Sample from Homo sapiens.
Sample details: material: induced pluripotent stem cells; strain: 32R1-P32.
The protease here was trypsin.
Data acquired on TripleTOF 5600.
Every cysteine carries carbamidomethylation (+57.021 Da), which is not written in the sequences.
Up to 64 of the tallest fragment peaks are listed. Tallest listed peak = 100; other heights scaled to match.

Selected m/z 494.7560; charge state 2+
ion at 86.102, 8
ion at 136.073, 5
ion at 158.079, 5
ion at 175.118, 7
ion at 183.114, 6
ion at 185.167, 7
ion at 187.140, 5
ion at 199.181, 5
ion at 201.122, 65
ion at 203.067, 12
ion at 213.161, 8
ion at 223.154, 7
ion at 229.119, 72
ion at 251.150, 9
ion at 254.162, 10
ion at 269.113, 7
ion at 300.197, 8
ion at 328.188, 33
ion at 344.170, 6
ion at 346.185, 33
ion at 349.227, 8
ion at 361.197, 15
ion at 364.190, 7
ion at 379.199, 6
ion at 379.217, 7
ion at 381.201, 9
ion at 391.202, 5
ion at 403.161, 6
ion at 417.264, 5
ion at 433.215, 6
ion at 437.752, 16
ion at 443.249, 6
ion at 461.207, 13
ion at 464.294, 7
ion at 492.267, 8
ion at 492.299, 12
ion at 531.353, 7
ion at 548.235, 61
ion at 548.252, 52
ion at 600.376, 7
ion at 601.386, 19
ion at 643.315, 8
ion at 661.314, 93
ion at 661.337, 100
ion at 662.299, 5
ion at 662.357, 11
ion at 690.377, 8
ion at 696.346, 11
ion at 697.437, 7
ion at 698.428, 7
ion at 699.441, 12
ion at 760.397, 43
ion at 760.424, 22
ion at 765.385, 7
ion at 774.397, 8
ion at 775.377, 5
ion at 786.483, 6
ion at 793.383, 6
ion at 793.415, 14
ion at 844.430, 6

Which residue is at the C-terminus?
Arginine (R)

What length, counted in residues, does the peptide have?
It has 9 residues.

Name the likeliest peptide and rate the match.
DLVLSDGNR, 99%

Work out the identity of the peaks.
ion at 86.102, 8 ?
ion at 136.073, 5 ?
ion at 158.079, 5 ?
ion at 175.118, 7 y1
ion at 183.114, 6 ?
ion at 185.167, 7 int(LV-CO)
ion at 187.140, 5 ?
ion at 199.181, 5 ?
ion at 201.122, 65 a2
ion at 203.067, 12 int(SD)
ion at 213.161, 8 int(LV)
ion at 223.154, 7 ?
ion at 229.119, 72 b2
ion at 251.150, 9 ?
ion at 254.162, 10 ?
ion at 269.113, 7 ?
ion at 300.197, 8 a3
ion at 328.188, 33 b3
ion at 344.170, 6 ?
ion at 346.185, 33 y3
ion at 349.227, 8 ?
ion at 361.197, 15 ?
ion at 364.190, 7 ?
ion at 379.199, 6 ?
ion at 379.217, 7 ?
ion at 381.201, 9 ?
ion at 391.202, 5 ?
ion at 403.161, 6 ?
ion at 417.264, 5 ?
ion at 433.215, 6 ?
ion at 437.752, 16 ?
ion at 443.249, 6 ?
ion at 461.207, 13 y4
ion at 464.294, 7 ?
ion at 492.267, 8 ?
ion at 492.299, 12 ?
ion at 531.353, 7 ?
ion at 548.235, 61 y5
ion at 548.252, 52 ?
ion at 600.376, 7 ?
ion at 601.386, 19 ?
ion at 643.315, 8 y6-H2O
ion at 661.314, 93 ?
ion at 661.337, 100 y6
ion at 662.299, 5 ?
ion at 662.357, 11 ?
ion at 690.377, 8 ?
ion at 696.346, 11 ?
ion at 697.437, 7 ?
ion at 698.428, 7 ?
ion at 699.441, 12 ?
ion at 760.397, 43 y7
ion at 760.424, 22 ?
ion at 765.385, 7 ?
ion at 774.397, 8 ?
ion at 775.377, 5 ?
ion at 786.483, 6 ?
ion at 793.383, 6 ?
ion at 793.415, 14 ?
ion at 844.430, 6 ?

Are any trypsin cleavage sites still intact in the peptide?
No, none.

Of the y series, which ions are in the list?
y1, y3, y4, y5, y6 and y7.

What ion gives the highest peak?
m/z 661.337 is identified as y6, representing the last 6 residues (LSDGNR), charge 1+.

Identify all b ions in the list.
b2 and b3.